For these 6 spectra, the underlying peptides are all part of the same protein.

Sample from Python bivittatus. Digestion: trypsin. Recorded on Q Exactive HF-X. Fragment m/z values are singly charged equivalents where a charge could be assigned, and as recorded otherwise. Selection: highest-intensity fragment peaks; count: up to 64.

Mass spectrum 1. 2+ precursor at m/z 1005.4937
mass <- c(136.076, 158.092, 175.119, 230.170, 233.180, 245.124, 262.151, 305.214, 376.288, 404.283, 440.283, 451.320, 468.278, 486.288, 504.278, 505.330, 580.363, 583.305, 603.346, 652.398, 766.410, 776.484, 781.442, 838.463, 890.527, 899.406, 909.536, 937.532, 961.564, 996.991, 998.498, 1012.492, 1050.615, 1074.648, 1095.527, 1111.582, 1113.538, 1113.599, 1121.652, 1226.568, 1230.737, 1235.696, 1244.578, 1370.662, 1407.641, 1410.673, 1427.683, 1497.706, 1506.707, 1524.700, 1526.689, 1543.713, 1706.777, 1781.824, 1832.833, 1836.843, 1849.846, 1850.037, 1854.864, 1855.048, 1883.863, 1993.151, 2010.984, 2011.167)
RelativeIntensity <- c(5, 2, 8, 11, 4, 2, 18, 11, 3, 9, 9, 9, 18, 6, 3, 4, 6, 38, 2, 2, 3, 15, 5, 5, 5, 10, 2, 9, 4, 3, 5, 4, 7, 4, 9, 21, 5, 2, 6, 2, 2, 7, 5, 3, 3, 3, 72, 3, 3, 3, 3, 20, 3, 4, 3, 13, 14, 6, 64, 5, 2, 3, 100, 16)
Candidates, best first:
1. [TMTpro]-YN[Deamidated]GGSDITMYVLESR, 99%
Explained peaks:
ion	m/z
imm Y	136.08
y1-NH3	158.09
y1	175.12
y2-NH3	245.12
y2	262.15
cleaved tag	305.21
a1	440.28
b1	468.28
y4	504.28
b2	583.31
y5	603.35
y6	766.41
b6	899.41
y8	998.50
b7	1012.49
b8-H2O	1095.53
y9	1111.58
b8	1113.54
b9-H2O	1226.57
b9	1244.58
y12	1370.66
b10	1407.64
y13	1427.68
b11	1506.71
y14-H2O	1524.70

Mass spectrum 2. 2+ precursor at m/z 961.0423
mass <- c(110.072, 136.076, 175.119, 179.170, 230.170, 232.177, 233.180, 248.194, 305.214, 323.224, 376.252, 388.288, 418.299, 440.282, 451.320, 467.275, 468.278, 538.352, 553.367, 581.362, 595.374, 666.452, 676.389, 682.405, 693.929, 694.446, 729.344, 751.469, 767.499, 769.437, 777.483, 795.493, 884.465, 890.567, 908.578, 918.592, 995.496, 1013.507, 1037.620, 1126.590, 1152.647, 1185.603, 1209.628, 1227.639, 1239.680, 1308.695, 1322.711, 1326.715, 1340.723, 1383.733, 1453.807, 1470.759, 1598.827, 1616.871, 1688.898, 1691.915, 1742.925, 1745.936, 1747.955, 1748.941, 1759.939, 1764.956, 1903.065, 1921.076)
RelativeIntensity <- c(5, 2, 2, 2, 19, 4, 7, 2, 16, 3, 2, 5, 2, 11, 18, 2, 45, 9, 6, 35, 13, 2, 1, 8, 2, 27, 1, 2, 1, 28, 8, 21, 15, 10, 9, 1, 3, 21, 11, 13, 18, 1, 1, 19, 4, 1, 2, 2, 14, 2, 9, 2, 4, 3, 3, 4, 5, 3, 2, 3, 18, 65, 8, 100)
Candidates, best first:
1. [TMTpro]-YILTIEN[Deamidated]SSGSK[TMTpro], 99%
Explained peaks:
ion	m/z
imm Y	136.08
cleaved tag	305.21
a1	440.28
y1	451.32
b1	468.28
y2	538.35
a2	553.37
b2	581.36
y3	595.37
a3	666.45
y4	682.41
b3	694.45
a4	767.50
y5	769.44
b4-H2O	777.48
b4	795.49
y6	884.47
b5-H2O	890.57
b5	908.58
y7-H2O	995.50
y7	1013.51
b6	1037.62
y8	1126.59
b7	1152.65
y9-H2O	1209.63
y9	1227.64
b8	1239.68
b9-H2O	1308.70
y10-H2O	1322.71
b9	1326.72
y10	1340.72
b10	1383.73
y11	1453.81
b11	1470.76
p	1921.08

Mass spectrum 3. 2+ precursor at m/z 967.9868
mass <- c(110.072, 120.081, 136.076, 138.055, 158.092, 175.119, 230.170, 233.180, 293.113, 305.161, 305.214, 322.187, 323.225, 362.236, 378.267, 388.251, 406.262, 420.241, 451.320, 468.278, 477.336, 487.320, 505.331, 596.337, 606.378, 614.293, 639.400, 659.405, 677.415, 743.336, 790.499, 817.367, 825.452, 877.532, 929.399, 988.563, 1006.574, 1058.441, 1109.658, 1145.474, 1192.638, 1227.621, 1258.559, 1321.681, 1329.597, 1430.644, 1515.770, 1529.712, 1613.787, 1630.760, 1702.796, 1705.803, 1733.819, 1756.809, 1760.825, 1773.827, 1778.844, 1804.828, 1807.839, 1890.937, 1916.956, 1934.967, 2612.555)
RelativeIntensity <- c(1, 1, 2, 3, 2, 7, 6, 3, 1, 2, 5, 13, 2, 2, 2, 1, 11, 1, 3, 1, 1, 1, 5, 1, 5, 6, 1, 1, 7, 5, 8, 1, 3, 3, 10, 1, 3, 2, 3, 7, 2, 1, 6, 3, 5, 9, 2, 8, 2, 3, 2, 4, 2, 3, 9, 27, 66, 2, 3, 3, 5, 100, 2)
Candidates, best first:
1. [TMTpro]-TVTALSEGEEYEFR, 99%
Explained peaks:
ion	m/z
imm F	120.08
imm Y	136.08
y1-NH3	158.09
y1	175.12
y2-NH3	305.16
cleaved tag	305.21
y2	322.19
a1	378.27
b1	406.26
a2	477.34
b2-H2O	487.32
b2	505.33
b3	606.38
y4	614.29
b4-H2O	659.41
b4	677.42
y5	743.34
b5	790.50
b6	877.53
y7	929.40
b7-H2O	988.56
b7	1006.57
y8	1058.44
y9	1145.47
b9	1192.64
y10	1258.56
b10	1321.68
y11	1329.60
y12	1430.64
y13	1529.71
b12	1613.79
p	1934.97

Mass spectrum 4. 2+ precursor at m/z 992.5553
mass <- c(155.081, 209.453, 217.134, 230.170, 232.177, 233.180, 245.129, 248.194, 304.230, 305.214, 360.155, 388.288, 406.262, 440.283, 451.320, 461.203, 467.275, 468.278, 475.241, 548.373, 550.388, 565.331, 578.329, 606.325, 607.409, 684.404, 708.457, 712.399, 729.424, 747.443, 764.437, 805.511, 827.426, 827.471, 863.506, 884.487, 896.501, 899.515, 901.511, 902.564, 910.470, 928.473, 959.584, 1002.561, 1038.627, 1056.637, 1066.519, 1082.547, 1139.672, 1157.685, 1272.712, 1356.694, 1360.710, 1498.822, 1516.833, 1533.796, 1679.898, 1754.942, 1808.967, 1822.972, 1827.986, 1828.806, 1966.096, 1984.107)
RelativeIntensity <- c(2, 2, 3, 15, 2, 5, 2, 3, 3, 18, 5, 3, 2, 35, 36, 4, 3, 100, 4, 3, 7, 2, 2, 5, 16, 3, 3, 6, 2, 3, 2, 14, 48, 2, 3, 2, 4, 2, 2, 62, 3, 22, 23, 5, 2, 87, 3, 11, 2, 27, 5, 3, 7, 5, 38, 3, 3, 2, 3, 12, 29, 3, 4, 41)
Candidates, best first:
1. [TMTpro]-YPFDTPGPPTGVK[TMTpro], 99%
Explained peaks:
ion	m/z
internal PG	155.08
internal PF-CO	217.13
internal PF	245.13
cleaved tag	305.21
internal PFD	360.16
a1	440.28
y1	451.32
internal PFDT	461.20
b1	468.28
y2	550.39
b2	565.33
y3	607.41
a3	684.40
y4	708.46
b3	712.40
y5	805.51
b4	827.43
y6	902.56
b5-H2O	910.47
b5	928.47
y7	959.58
y8-H2O	1038.63
y8	1056.64
b7	1082.55
y9-H2O	1139.67
y9	1157.69
y10	1272.71
y12-H2O	1498.82
y12	1516.83
b12	1533.80
p	1984.11

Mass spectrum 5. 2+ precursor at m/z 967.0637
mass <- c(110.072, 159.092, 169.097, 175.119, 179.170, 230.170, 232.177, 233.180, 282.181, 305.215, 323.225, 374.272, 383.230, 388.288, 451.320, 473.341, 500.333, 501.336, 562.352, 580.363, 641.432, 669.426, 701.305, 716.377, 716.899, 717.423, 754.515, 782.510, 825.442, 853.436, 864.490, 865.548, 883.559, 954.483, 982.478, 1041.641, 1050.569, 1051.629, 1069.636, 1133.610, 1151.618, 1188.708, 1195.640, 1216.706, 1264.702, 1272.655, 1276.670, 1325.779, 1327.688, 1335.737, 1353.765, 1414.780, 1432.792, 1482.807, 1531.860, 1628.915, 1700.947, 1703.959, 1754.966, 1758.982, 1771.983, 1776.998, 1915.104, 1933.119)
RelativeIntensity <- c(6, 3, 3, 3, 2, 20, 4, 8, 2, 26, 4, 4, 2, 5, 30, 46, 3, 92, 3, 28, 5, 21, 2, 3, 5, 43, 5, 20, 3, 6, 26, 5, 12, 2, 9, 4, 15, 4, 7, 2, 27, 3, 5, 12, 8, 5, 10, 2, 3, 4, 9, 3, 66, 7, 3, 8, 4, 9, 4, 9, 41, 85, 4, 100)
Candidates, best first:
1. [TMTpro]-PVPAITWFHEK[TMTpro], 99%
Explained peaks:
ion	m/z
imm H	110.07
imm W	159.09
internal PA	169.10
internal PAI	282.18
cleaved tag	305.22
a1	374.27
internal PAIT	383.23
y1	451.32
a2	473.34
b2	501.34
y2-H2O	562.35
y2	580.36
a4	641.43
b4	669.43
internal PAITWF	716.38
y9^2	716.90
y3	717.42
a5	754.52
b5	782.51
y4	864.49
b6-H2O	865.55
b6	883.56
a7	1041.64
y5	1050.57
b7-H2O	1051.63
b7	1069.64
y6-H2O	1133.61
y6	1151.62
a8	1188.71
b8	1216.71
y7	1264.70
y8	1335.74
b9	1353.77
y9-H2O	1414.78
y9	1432.79
b10	1482.81
y10	1531.86
p	1933.12

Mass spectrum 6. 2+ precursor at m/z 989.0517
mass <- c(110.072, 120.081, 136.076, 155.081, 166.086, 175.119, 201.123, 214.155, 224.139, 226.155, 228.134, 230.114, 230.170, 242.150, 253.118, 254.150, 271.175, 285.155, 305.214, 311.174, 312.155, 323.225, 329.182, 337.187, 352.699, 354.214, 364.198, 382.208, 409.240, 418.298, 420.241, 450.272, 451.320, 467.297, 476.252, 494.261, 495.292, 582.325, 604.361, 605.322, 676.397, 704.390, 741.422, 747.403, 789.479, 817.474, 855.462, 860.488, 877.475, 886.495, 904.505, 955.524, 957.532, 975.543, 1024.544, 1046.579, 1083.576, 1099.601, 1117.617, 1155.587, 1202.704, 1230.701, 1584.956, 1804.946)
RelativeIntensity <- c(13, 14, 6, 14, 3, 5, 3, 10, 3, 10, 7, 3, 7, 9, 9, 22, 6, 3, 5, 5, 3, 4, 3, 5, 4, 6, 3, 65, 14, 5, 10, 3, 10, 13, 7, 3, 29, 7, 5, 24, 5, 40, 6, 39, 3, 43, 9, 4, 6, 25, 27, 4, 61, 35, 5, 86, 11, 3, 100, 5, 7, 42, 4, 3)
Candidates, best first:
1. [TMTpro]-DGQVISAAALPGVQISF, 99%
Explained peaks:
ion	m/z
imm F	120.08
internal PG	155.08
y1	166.09
internal IS	201.12
internal QI-CO	214.16
internal QV	228.13
internal SAA	230.11
internal QI	242.15
y2	253.12
internal PGV	254.15
internal GQV	285.16
cleaved tag	305.21
internal QIS-H2O	311.17
internal QIS	329.18
internal PGVQ	382.21
b1	420.24
y4-H2O	476.25
y4	494.26
internal PGVQI	495.29
internal PGVQIS	582.33
b3	605.32
a4	676.40
b4	704.39
y7	747.40
a5	789.48
b5	817.47
y8	860.49
b6-H2O	886.50
b6	904.51
b7-H2O	957.53
b7	975.54
b8	1046.58
b9-H2O	1099.60
b9	1117.62
a10	1202.70
b10	1230.70

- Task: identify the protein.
  Titin (TTN, A0A9F5I8Y1).